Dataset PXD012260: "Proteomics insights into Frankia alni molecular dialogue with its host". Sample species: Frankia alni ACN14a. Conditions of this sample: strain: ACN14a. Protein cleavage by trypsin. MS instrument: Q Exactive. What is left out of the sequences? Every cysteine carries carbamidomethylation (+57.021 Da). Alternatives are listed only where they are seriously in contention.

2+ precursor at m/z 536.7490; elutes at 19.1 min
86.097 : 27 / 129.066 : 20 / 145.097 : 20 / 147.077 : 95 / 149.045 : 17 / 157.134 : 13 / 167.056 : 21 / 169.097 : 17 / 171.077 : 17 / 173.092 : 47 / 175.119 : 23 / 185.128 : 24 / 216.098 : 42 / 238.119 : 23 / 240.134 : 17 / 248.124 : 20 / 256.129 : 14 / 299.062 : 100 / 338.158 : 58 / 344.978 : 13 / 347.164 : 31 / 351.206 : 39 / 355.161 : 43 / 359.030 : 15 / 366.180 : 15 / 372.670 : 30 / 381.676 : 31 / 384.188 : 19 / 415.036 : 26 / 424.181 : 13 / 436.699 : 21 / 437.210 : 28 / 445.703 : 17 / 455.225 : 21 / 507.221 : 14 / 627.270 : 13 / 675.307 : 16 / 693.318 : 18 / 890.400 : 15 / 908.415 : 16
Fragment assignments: 147.077 -> y2 +AG | 248.124 -> y3 +T | 129.066 -> b2 +AG | 216.098 -> b3 +S | 384.188 -> b5 +PA | 455.225 -> b6 +A | 627.270 -> b8 +DG | 366.180 -> b5-H2O | 437.210 -> b6-H2O | 908.415 -> b11-H2O | 238.119 -> int SPA-H2O | 240.134 -> int PAA | 256.129 -> int SPA | 355.161 -> int PAAD
Call: AGSPAADGPTTAG (confidence 0.99)
PTMs: none
Chemical formula: C43H69N13O19
Precursor mass error: +0.2 ppm
Explained intensity: 36%
Bonds covered: 7 of 12
From protein: Probable cytosol aminopeptidase (pepA, Q0RFF5)
Position in protein: 493-505
Order not fixed by the main ion series: A1-G2, P4-A5, D7-G8, P9-T10, A12-G13